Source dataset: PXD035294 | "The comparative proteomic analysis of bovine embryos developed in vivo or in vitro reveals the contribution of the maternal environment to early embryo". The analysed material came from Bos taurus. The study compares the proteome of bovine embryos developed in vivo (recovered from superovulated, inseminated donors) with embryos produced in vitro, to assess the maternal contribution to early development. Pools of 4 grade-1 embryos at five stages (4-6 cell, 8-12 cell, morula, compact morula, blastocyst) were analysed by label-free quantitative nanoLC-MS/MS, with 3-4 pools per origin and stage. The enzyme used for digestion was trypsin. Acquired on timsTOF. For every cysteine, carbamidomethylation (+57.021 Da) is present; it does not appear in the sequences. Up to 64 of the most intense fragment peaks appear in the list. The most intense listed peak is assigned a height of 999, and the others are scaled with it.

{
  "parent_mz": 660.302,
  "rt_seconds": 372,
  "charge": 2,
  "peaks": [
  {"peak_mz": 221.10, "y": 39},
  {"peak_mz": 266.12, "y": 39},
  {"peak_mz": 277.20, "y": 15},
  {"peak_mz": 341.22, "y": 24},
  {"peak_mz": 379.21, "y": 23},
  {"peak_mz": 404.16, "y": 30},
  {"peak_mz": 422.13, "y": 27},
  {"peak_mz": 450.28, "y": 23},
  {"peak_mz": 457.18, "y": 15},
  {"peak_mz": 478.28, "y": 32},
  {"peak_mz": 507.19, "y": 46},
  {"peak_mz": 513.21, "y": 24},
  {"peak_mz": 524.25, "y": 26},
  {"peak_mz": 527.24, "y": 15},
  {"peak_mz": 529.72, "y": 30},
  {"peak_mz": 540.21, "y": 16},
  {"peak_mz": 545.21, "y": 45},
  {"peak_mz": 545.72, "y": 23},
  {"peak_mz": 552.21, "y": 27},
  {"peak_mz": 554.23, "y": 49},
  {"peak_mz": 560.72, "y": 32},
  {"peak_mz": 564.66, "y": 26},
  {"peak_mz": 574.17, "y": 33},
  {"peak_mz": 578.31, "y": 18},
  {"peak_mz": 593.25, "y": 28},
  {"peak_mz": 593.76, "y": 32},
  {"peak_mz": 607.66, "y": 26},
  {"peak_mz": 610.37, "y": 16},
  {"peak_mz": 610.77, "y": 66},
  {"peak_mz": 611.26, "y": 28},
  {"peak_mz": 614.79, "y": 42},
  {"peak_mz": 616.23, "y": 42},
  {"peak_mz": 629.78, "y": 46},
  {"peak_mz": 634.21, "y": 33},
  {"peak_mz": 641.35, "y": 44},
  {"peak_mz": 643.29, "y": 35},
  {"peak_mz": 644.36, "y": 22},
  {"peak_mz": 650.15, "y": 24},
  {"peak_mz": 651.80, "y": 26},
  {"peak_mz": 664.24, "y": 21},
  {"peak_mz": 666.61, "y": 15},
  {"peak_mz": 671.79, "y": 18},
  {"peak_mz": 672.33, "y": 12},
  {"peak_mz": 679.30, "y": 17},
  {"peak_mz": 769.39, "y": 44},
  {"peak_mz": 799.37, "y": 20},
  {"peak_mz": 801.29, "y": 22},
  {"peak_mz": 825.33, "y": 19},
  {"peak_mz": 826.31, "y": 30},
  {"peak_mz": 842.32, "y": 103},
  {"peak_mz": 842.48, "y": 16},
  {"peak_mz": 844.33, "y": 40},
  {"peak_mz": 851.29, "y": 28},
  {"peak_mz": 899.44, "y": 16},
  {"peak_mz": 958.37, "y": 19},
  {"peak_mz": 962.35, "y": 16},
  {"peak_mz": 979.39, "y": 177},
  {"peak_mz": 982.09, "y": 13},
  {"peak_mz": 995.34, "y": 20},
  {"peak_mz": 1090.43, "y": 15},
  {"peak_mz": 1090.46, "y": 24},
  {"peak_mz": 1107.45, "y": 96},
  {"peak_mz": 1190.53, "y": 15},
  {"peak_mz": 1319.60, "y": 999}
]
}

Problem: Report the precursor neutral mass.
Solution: 1318.589 Da. Working: subtract the proton mass 1.00728 from the m/z, then multiply by 2.

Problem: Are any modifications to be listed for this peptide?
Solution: Nope.

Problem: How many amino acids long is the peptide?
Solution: 10 residues.

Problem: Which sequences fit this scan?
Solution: VLQHYQECDK, probability 0.99

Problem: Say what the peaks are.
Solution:
ion	m/z
y6	842.32
y7	979.39
y8	1107.45
y8 2+	554.23
y9 2+	610.77
b3	341.22
b4	478.28
b5	641.35
b6	769.39
y3-H2O	404.16
y7-NH3	962.35
y8-NH3	1090.43
y8-NH3 2+	545.72
precursor-NH3 2+	651.80
precursor	1319.60
int. LQH	379.21

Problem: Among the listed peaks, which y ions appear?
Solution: y6, y7, y8 and y9.